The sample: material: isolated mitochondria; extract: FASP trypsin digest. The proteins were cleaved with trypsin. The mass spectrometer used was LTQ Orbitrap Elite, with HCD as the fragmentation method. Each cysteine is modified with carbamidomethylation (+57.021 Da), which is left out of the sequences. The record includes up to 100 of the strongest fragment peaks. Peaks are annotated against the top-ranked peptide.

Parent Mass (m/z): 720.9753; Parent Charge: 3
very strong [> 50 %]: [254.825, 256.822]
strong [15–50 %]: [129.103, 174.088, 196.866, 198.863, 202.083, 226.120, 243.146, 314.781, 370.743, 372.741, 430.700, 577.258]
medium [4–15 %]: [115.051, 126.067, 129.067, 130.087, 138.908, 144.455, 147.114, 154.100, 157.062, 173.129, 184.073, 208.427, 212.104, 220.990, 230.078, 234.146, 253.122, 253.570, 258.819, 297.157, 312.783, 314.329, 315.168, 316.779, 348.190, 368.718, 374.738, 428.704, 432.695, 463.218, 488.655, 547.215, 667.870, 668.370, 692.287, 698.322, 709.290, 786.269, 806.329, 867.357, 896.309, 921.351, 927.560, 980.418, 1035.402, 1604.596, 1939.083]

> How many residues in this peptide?
Length: 19 residues.

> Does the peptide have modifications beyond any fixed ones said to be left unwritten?
No modifications to list.

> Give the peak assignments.
129.103 = y1-H2O, 130.087 = y1-NH3, 147.114 = y1, 174.088 = a2, 184.073 = b2-H2O, 202.083 = b2, 234.146 = y2, 297.157 = b3-H2O, 315.168 = b3, 348.190 = y3, 463.218 = y4, 577.258 = y5, 692.287 = y6, 806.329 = y7, 921.351 = y8, 980.418 = y17^2, 1035.402 = y9, 1604.596 = y14

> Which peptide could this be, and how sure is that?
1. NSLNKPNENDNDNDNDNSK, probability 99%

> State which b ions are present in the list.
b2 and b3.

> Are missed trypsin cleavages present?
No missed sites.

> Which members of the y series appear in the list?
y1, y2, y3, y4, y5, y6, y7, y8, y9, y14 and y17.